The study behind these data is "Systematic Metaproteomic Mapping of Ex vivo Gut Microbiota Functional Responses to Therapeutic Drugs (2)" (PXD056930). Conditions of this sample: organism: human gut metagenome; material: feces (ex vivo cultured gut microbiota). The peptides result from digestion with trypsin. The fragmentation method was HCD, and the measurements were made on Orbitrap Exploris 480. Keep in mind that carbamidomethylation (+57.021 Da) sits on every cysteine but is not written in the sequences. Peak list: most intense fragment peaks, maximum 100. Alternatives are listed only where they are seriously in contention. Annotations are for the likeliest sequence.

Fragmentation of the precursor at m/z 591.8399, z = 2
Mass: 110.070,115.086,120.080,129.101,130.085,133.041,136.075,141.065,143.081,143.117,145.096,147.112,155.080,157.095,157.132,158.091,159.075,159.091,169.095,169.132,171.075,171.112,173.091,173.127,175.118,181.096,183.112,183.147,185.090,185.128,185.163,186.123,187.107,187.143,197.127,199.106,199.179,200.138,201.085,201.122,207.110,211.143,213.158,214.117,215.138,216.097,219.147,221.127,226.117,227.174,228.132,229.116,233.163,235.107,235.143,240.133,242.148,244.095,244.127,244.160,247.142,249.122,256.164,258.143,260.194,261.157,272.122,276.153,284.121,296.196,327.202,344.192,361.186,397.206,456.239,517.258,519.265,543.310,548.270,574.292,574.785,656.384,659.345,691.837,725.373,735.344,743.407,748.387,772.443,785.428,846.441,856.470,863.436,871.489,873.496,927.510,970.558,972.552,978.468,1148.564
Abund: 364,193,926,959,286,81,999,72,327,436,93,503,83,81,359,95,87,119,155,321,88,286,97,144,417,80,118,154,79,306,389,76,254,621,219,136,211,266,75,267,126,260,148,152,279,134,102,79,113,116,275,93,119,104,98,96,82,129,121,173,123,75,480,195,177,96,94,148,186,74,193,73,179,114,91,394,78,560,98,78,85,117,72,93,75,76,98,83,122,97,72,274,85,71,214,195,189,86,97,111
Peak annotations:
m/z 147.112: y1+
m/z 260.194: y2+
m/z 543.310: y5+
m/z 785.428: y7+
m/z 856.470: y8+
m/z 927.510: y9+
m/z 143.081: b2+
m/z 256.164: b3+
m/z 327.202: b4+
m/z 129.101: y1-H2O+
m/z 130.085: y1-NH3+
m/z 115.086: a2+
Proposed sequence: AALAAEIPADLK 99%
Modifications: none | Precursor error: -0.3 ppm | Backbone bonds with an ion: 7 of 11 | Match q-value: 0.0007